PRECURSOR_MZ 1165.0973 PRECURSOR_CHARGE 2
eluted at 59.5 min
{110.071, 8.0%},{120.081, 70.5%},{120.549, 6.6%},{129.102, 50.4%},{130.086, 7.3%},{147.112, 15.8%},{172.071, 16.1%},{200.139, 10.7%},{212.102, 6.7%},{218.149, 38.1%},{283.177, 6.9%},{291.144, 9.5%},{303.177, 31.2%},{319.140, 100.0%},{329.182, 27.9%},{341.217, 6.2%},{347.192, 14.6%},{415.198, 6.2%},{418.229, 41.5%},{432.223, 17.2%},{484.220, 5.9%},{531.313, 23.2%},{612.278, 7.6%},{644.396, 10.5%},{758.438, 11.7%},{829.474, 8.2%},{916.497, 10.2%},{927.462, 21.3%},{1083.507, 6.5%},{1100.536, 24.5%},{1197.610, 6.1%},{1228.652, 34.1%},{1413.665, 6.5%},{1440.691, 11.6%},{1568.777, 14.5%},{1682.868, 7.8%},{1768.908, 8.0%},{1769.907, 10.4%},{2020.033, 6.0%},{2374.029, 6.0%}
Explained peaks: imm. F at 120.081 | y1-H2O at 129.102 | y1-NH3 at 130.086 | y1 at 147.112 | b2 at 172.071 | y2-H2O at 200.139 | y2 at 218.149 | a3 at 291.144 | b3 at 319.140 | y3-H2O at 329.182 | internal NLL at 341.217 | y3 at 347.192 | b4-NH3 at 415.198 | y4 at 418.229 | b4 at 432.223 | y5 at 531.313 | b6-H2O at 612.278 | y6 at 644.396 | y7 at 758.438 | y8 at 829.474 | b10-H2O at 1083.507 | y12 at 1228.652 | b13 at 1413.665 | y14-H2O at 1440.691 | y15-H2O at 1568.777 | y16-NH3 at 1682.868 | y17-H2O at 1768.908 | y17-H2O iso1 at 1769.907
Matches:
#1 NGFIQ[Ammonia-loss]SLKDDPSQSANLLAEAK	likely, 70%

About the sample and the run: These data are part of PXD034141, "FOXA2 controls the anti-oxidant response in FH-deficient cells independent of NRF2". The biological material was derived from Mus musculus. Sample conditions: strain: Fh1fl/fl cell line; material: cells; genotype: wild type (Fh1 floxed); time: 48 hours culture; extract: RIME immunoprecipitation, on-bead tryptic digest. Digested with trypsin. The instrument in this experiment was Q Exactive HF; ions were fragmented by HCD.